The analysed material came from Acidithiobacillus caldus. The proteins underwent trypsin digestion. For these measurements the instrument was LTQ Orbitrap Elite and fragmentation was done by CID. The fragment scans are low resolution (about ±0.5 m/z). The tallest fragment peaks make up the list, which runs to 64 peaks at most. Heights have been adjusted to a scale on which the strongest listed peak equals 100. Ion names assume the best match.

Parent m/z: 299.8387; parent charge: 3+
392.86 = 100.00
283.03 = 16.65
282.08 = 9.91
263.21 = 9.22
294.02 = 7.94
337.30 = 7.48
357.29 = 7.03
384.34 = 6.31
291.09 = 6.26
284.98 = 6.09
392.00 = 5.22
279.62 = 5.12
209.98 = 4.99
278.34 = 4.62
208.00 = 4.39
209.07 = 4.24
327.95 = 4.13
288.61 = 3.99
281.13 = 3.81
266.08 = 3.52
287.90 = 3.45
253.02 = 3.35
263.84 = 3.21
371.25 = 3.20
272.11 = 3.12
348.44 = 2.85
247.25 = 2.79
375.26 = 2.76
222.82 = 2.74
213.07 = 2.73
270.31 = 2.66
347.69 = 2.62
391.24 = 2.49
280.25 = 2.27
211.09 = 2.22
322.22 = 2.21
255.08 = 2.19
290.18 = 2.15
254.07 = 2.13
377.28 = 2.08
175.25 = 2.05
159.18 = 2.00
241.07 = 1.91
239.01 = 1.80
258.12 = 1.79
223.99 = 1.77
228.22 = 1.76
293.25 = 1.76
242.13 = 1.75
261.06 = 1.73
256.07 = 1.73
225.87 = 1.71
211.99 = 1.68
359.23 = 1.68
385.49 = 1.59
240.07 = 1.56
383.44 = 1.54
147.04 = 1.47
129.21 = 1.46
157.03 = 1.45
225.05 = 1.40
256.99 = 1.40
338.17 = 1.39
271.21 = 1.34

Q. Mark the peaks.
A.
mz,ion
322.22,b3
377.28,y3
392.86,y7++

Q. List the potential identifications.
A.
1) IAHQAVMK | secure

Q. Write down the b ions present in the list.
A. b3.